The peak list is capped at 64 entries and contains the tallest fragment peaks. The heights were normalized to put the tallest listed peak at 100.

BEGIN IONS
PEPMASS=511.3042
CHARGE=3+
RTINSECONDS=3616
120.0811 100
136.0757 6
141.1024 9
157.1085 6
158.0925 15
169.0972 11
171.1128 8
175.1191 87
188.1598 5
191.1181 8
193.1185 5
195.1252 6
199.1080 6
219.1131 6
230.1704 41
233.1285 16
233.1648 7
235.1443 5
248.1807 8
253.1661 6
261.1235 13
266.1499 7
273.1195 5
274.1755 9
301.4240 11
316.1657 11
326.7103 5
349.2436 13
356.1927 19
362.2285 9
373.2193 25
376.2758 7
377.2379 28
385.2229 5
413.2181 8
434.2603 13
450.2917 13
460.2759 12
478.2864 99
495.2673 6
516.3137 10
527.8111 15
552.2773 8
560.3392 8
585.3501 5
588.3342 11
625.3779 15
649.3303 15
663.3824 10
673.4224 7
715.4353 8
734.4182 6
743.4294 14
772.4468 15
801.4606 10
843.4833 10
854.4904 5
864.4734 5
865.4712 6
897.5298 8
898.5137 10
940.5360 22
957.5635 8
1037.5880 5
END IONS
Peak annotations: 175.1191 is y1, 373.2193 is y3, 957.5635 is y8, 527.8111 is y9^2, 377.2379 is b1, 478.2864 is b2, 743.4294 is b5, 157.1085 is y1-H2O, 158.0925 is y1-NH3, 356.1927 is y3-NH3, 625.3779 is y5-NH3, 772.4468 is y6-NH3, 843.4833 is y7-NH3, 940.5360 is y8-NH3, 1037.5880 is y9-NH3, 460.2759 is b2-H2O, 349.2436 is a1, 450.2917 is a2, 715.4353 is a5, 141.1024 is internal PA-CO, 169.0972 is internal PA, 171.1128 is internal TP-CO, 191.1181 is internal AF-CO, 199.1080 is internal TP, 219.1131 is internal AF, 266.1499 is internal PPA, 316.1657 is internal PAF, 413.2181 is internal PPAF, 585.3501 is internal PAFIR, 120.0811 is immonium F, 230.1704 is tag ion
Call: (+229.16)-FTPPAFIRPTR [very high]
Formula: C70[13C]4H115N18[15N]O16; Error: +2.2 ppm; Bonds covered: 6 of 10; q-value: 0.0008; Protein match: PHD finger protein 24 (Phf24, Q80TL4); Protein positions: 99-109; Neutral mass: 1530.891 Da; Order taken from the database: P4-A5, F6-R8, P9-T10

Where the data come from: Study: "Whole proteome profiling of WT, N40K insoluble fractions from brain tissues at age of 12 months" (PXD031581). The sample was obtained from Mus musculus. Sample details: run type: fraction series; material: hippocampus; time: 12 months of age; extract: RIPA-insoluble fraction (8 M urea, 2% SDS); tmt mix: wild type and N40K transgenic; fraction: 32. Proteins were proteolysed with trypsin. How were the spectra acquired? On Q Exactive HF, using HCD.